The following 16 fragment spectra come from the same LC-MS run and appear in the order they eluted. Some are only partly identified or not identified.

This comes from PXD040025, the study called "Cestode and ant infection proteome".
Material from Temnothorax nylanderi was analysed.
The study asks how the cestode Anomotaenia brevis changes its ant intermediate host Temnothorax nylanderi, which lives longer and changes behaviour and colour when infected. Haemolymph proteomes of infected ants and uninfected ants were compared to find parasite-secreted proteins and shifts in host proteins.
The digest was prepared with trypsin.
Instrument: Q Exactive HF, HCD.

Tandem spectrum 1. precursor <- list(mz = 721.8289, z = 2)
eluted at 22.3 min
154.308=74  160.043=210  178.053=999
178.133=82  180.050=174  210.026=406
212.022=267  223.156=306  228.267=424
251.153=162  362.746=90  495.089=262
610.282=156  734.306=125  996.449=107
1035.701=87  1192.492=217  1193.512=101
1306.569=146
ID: HIDC[+57.0215]AHVYGNEK
Reliability: highly likely, 90%
Ion assignments:
a2 223.16
y10 1192.49
b2 251.15
y5 610.28
b6 734.31
b8 996.45

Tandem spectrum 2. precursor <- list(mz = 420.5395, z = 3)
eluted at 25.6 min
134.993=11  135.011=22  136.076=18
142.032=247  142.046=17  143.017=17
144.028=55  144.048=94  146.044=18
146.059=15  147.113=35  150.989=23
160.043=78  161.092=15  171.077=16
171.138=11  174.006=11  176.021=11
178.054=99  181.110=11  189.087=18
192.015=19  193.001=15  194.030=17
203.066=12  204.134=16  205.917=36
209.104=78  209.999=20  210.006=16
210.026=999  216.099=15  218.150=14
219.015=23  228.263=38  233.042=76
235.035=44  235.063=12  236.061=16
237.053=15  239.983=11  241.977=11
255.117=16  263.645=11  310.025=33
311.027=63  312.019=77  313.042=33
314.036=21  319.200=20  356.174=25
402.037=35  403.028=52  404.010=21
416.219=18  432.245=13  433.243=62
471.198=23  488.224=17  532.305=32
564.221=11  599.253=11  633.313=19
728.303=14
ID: AHFDQEVNTAK
Reliability: highly likely, 90%
Ion assignments:
b2 209.10
y4 433.24
y1 147.11
y5 532.31
b3 356.17
b4 471.20
y3 319.20
y4-NH3 416.22
b6 728.30
y2 218.15
a2 181.11
b5 599.25

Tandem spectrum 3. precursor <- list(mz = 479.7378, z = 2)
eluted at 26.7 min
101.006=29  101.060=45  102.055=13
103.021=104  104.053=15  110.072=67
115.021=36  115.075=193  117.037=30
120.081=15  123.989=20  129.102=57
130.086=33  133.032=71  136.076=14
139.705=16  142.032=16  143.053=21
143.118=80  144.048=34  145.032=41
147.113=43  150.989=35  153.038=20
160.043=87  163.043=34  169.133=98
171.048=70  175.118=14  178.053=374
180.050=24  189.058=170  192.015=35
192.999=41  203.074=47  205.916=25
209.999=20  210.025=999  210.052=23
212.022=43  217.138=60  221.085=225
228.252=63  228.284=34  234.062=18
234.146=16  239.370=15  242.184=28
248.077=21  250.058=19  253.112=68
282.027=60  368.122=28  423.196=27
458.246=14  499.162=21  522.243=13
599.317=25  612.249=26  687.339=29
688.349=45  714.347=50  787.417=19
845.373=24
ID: LMDHDLSK
Reliability: highly likely, 90%
Ion assignments:
immonium H 110.07
a2 217.14
y1-H2O 129.10
y6 714.35
y1 147.11
y1-NH3 130.09
y7 2+ 423.20
b5 612.25
y5 599.32
y2 234.15
immonium M 104.05

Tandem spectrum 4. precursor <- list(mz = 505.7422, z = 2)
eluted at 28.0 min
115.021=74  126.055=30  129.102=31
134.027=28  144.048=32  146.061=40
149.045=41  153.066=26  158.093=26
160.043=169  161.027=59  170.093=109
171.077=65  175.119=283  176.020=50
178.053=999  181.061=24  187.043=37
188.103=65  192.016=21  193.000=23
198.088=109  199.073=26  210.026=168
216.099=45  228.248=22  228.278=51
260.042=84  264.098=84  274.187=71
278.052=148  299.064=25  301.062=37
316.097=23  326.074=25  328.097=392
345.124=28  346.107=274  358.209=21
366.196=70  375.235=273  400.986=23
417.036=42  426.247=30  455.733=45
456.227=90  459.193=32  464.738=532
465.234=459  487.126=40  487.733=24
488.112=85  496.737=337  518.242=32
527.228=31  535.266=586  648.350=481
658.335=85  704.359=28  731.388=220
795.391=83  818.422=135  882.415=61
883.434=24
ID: QSM[+15.9949]LC[+57.0215]TVR
Reliability: almost certain, 99%
Ion assignments:
y4 535.27
y5 648.35
precursor-H2O 2+ 496.74
y1 175.12
b3-NH3 346.11
y3 375.24
y6-CH4SO 731.39
y7-CH4SO 818.42
b2-H2O 198.09
y6 795.39
y2 274.19
a2 188.10
y7 882.42
b2 216.10
y4-NH3 518.24
b4-NH3 459.19
b3-H2O 345.12
b2-NH3 199.07
y1-NH3 158.09
y3-NH3 358.21

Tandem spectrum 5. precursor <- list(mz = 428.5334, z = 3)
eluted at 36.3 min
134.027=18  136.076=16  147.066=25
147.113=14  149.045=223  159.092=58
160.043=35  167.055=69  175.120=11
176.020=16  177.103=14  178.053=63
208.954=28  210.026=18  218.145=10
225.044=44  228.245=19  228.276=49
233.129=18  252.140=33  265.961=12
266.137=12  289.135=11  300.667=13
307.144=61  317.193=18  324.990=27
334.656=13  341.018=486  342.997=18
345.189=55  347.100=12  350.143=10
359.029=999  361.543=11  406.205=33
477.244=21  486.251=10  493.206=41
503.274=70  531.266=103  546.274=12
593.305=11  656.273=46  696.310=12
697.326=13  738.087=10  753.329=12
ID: RTSWPYGEC[+57.0215]K
Reliability: highly likely, 90%
Ion assignments:
b4 531.27
a4 503.27
y2 307.14
immonium W 159.09
b3 345.19
y5 656.27
y4 493.21
a3 317.19
immonium Y 136.08
y1 147.11
b4 2+ 266.14
y6 753.33
y2-H2O 289.14

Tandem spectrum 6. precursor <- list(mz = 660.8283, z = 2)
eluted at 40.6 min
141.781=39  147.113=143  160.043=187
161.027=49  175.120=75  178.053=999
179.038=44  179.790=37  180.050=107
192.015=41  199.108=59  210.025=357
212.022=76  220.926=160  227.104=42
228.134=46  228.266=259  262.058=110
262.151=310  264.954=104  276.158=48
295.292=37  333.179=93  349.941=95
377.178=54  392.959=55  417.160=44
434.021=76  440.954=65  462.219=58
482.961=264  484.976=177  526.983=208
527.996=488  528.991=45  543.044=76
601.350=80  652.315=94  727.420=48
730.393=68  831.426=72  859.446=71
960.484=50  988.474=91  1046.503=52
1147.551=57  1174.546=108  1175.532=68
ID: RMSLIEEEGEK
Reliability: highly likely, 90%
Ion assignments:
y1 147.11
b10 1174.55
precursor-NH3 2+ 652.32
y3 333.18
b8 988.47
b5 601.35
b7 859.45
b6 730.39
y4 462.22
a8 960.48
y2 276.16

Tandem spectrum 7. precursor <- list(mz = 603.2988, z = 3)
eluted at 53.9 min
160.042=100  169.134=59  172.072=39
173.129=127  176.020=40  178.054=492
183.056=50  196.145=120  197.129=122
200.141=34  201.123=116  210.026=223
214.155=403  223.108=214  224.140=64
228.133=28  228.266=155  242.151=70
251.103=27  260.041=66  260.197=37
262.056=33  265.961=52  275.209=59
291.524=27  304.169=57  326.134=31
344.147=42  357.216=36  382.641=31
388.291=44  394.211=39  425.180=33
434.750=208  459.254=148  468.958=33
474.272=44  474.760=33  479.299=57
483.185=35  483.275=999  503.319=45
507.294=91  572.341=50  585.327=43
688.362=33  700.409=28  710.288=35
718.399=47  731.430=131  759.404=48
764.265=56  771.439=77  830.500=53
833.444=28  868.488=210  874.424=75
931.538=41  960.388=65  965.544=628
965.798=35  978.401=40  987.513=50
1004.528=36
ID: SYM[+15.9949]NHDLTVEVDLKK
Reliability: highly likely, 90%
Ion assignments:
a2 223.11
y6 731.43
b8-H2O 960.39
y2 275.21
b6 764.27
y7 830.50
y4 503.32
y3 388.29
y8 931.54
b8 978.40
y6-H2O 2+ 357.22
b6 2+ 382.64
b2 251.10
Likely co-fragmented peptide: QIPPAQLPNTK, charge 2, m/z 603.85; its peaks: b2 242.15, y4 459.25, b5 507.29, y5 572.34, y7 771.44, y8 868.49, y9 965.54

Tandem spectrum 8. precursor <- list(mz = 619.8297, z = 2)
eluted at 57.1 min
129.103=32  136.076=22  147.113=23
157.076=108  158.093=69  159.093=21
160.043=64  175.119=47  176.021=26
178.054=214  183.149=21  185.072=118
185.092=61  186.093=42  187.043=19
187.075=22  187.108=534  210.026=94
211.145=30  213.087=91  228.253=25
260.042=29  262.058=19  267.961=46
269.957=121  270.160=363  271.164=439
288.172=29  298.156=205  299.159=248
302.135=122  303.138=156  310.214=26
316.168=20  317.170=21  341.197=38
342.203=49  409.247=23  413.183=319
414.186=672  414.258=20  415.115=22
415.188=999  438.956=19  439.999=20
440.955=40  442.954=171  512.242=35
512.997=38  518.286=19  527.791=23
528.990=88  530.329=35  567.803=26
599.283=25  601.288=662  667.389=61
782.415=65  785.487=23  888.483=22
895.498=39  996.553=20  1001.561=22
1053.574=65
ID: NAGTIDHLLER
Reliability: highly likely, 90%
Ion assignments:
a2 158.09
y9 1053.57
y6 782.42
y5 667.39
y1 175.12
y7 895.50
y4 530.33
y8 996.55
y9-H2O 2+ 518.29

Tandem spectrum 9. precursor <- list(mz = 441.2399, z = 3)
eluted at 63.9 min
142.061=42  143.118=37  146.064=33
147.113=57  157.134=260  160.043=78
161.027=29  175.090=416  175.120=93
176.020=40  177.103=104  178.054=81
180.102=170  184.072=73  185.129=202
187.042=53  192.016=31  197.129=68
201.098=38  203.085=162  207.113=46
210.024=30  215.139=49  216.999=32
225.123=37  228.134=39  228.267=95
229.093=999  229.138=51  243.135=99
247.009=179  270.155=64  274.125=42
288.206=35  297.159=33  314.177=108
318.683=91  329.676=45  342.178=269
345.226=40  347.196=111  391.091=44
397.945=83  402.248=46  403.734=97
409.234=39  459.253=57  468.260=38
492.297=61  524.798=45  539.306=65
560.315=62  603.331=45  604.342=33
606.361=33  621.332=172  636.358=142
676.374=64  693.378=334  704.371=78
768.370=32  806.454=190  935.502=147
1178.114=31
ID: AMALELGPHNIR
Reliability: almost certain, 99%
Ion assignments:
a2 175.09
y6 693.38
y7 806.45
b2 203.09
y8 935.50
y5 636.36
y6 2+ 347.20
y7 2+ 403.73
y1 175.12
y5 2+ 318.68
y4 539.31
y4 2+ 270.16
y10 2+ 560.32
y8-H2O 2+ 459.25
y3 402.25
y9 2+ 524.80
b3 274.13
y8 2+ 468.26
y2 288.21

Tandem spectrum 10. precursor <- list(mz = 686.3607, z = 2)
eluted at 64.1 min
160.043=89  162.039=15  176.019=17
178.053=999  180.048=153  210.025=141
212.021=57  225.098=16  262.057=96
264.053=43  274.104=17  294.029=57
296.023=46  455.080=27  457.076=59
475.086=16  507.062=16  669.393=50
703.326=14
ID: HSTMFVPPLSQK
Reliability: about even, 60%
Ion assignments:
y6 669.39
b2 225.10
b6 703.33

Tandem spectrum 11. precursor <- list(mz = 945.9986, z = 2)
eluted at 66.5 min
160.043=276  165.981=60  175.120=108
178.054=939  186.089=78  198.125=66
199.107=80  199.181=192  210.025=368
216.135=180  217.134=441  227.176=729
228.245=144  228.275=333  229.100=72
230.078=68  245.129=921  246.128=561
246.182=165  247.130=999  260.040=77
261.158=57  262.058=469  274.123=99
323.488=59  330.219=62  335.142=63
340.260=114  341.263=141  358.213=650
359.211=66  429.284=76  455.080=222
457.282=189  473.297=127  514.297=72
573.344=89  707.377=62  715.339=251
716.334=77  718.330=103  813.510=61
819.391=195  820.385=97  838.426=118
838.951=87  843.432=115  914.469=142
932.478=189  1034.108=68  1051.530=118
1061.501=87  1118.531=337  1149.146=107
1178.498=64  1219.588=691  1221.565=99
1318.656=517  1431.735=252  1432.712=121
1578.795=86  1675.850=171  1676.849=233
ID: SKPFIVTGELTNENDVK
Reliability: almost certain, 99%
Ion assignments:
y11 1219.59
internal PFI 358.21
y12 1318.66
y10 1118.53
y13 1431.74
y15 iso1 1676.85
y7 819.39
internal PFIV 457.28
y8 932.48
b2 216.14
y15 1675.85
y2 246.18
y8-H2O 914.47
y15 2+ 838.43
y6 718.33
b5 573.34
y9 1061.50
y14 1578.80
b2-NH3 199.11
b2-H2O 198.13
y13-H2O 2+ 707.38

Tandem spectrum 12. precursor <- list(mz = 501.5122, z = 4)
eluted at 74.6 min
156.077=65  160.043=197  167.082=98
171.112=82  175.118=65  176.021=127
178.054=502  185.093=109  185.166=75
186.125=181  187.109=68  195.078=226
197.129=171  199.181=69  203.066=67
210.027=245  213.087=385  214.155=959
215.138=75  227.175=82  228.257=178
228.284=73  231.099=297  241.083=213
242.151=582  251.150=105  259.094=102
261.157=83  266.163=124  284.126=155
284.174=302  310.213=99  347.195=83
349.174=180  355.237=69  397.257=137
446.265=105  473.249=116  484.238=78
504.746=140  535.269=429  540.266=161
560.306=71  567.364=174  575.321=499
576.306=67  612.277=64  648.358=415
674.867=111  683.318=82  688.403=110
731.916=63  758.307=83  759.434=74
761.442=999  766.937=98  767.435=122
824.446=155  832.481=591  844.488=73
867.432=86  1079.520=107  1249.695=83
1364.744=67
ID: EEPDAIYRYEAVAVIHK
Reliability: highly likely, 90%
Ion assignments:
y2 284.17
a2 231.10
b2-H2O 241.08
y5 567.36
y14 2+ 824.45
y3 397.26
y2-H2O 266.16
y13 2+ iso1 767.44
y11 2+ 674.87
b2 259.09
y13 2+ 766.94

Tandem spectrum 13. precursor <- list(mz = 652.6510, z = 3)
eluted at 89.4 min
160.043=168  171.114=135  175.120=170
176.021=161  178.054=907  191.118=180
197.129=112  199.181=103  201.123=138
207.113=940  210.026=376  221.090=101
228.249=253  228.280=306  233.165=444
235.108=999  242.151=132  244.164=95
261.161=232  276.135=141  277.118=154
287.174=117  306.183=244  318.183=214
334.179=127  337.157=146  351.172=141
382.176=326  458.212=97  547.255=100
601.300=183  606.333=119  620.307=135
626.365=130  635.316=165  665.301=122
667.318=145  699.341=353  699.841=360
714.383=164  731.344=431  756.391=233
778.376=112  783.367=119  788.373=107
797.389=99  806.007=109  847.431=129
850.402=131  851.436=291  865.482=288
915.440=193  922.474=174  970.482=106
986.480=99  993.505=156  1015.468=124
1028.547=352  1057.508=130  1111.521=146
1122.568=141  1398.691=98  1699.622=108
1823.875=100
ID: YAFLGAFEAAHLNAEGM[+15.9949]K
Reliability: almost certain, 99%
Ion assignments:
b2 235.11
a2 207.11
y14 2+ 731.34
b3 382.18
y8-CH4SO 851.44
internal FLG 318.18
y8 915.44
y6-CH4SO 601.30
y9-CH4SO 922.47
y12-CH4SO 2+ 635.32
y7-CH4SO 714.38
y2-NH3 277.12
y12 2+ 667.32
internal GAF 276.14
y3 351.17
internal LGA 242.15
y10 1057.51
y6 665.30
y3-CH4SO 287.17
y7 778.38
b9 970.48
y9 986.48

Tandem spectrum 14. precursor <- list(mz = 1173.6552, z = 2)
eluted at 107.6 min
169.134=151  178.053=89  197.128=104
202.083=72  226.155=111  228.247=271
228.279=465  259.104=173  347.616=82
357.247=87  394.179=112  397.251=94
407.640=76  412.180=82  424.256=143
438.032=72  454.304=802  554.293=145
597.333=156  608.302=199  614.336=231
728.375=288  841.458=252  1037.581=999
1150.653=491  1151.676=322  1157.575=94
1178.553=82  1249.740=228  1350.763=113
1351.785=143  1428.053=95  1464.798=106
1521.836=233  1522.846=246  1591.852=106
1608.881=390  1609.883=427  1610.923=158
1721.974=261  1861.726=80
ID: SNGLGPVLSGNTVLPVINC[+57.0215]PPLK
Reliability: highly likely, 90%
Ion assignments:
y9 1037.58
y4 454.30
y10 1150.65
y15 iso1 1609.88
y15 1608.88
y6 728.38
y16 1721.97
y7 841.46
y14 iso1 1522.85
y14 1521.84
y5 614.34
y11 1249.74
b7-NH3 608.30
b3 259.10
internal PV-CO 169.13
internal PVIN 424.26
y12 1350.76
y13 1464.80
y15-NH3 1591.85
internal PV 197.13
y3 357.25
b5-NH3 412.18
b2 202.08

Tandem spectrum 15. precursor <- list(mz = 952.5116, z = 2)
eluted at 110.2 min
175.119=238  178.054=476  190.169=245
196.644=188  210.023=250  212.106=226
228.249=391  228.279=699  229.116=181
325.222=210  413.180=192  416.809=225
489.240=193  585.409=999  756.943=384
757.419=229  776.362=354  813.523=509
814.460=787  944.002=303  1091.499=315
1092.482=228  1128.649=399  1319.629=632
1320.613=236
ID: FEDRLDLSDLDLLAIR
Reliability: highly likely, 90%
Ion assignments:
y5 585.41
y14 2+ 814.46
b11 1319.63
y7 813.52
y10 1128.65
y13 2+ 756.94
b6 776.36
b9 1091.50
precursor-NH3 2+ 944.00
y1 175.12

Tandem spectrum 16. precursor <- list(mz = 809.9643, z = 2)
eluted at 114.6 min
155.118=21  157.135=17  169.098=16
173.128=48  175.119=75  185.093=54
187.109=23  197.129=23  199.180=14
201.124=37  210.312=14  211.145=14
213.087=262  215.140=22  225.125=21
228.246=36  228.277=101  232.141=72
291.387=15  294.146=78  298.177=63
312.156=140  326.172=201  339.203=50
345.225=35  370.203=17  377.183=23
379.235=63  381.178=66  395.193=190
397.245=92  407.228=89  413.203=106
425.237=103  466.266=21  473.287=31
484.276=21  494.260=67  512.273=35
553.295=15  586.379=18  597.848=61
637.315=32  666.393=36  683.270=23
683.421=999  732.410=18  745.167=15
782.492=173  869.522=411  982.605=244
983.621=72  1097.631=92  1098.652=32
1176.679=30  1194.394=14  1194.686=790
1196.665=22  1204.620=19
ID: [-17.0265]-QISLPDLSVPLQLGR
Reliability: almost certain, 99%
Ion assignments:
y6 683.42
y11 1194.69
y8 869.52
internal PD 213.09
y9 982.61
internal LPD 326.17
y7 782.49
b3 312.16
internal SLPD 413.20
b4 425.24
a4 397.25
y10 1097.63
b4-H2O 407.23
b3-H2O 294.15
y1 175.12
y2 232.14
internal SLP 298.18
y11 2+ 597.85
internal PD-CO 185.09
internal PLQ 339.20
internal IS-CO 173.13
internal IS 201.12
y6-NH3 666.39
internal PDLSV 512.27
y3 345.23
b6 637.32
y4 473.29
y11-H2O 1176.68
a2 197.13
internal SV 187.11
b2 225.13
internal SV-H2O 169.10
internal LP 211.15